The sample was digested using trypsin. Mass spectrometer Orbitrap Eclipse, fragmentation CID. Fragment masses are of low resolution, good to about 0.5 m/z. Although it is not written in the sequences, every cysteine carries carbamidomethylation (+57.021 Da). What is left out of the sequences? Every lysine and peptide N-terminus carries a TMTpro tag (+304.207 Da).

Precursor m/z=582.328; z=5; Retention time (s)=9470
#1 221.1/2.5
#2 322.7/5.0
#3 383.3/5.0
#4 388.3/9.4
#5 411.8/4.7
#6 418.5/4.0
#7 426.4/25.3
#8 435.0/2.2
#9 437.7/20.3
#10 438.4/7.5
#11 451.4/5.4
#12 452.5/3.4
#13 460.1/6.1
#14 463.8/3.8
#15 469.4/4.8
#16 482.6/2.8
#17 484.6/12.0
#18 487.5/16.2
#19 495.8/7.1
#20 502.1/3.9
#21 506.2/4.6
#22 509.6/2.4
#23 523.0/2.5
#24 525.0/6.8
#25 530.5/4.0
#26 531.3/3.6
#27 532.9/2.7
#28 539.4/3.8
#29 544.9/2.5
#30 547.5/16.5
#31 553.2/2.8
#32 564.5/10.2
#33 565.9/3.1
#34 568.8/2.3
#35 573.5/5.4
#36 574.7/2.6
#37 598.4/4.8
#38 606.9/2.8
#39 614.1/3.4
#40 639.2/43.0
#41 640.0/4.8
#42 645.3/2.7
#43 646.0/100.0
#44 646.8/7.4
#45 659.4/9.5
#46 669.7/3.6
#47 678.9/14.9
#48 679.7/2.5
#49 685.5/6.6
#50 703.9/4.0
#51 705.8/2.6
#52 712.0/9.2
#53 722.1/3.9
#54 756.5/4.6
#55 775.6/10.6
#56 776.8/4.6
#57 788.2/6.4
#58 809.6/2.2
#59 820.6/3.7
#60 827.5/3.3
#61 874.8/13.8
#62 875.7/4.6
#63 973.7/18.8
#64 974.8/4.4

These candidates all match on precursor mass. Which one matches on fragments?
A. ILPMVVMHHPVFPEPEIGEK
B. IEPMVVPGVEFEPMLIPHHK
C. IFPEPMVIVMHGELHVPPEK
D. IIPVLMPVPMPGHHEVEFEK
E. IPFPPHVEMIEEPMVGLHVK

Answer: B (IEPMVVPGVEFEPMLIPHHK). Looking at matched b and y ions, we get 8 for A, 16 for B, 8 for C, 8 for D and 5 for E.

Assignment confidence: 99%
Fragment annotation:
* 388.3 = b4^2
* 418.5 = b1
* 451.4 = y1
* 487.5 = b6^2
* 547.5 = b2
* 564.5 = b8^2
* 639.2 = y8^2
* 646.0 = y14^3
* 712.0 = y16^3
* 775.6 = b4
* 874.8 = b5
* 875.7 = b5 M+1
* 973.7 = b6
* 974.8 = b6 M+1